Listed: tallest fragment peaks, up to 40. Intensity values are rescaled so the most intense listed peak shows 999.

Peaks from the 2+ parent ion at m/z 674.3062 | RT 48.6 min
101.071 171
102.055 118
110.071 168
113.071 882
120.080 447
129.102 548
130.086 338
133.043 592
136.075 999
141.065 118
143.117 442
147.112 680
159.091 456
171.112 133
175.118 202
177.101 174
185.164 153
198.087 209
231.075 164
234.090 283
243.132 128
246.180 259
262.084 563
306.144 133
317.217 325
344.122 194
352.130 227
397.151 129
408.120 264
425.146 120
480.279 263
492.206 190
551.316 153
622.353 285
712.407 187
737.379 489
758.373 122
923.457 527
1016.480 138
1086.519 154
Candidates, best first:
* [+57.0215]-M[+15.9949]GYWDAAYAVK: moderate, 65%
Marked peaks: y1-H2O = 129.102, y1-NH3 = 130.086, immonium Y = 136.075, int(AV-CO) = 143.117, y1 = 147.112, immonium W = 159.091, int(AV) = 171.112, b2-CH4SO = 198.087, a2 = 234.090, y2 = 246.180, b2 = 262.084, int(AAY) = 306.144, y3 = 317.217, a3 = 397.151, b3 = 425.146, y4 = 480.279, y5 = 551.316, y6 = 622.353, y7 = 737.379, y8 = 923.457, y9 = 1086.519

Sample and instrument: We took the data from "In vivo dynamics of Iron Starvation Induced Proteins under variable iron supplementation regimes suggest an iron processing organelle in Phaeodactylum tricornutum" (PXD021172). In terms of species, the sample is from Phaeodactylum tricornutum. Sample details: material: cells. The peptides come from proteins digested with trypsin. Mass spectrometer used: Q Exactive Plus.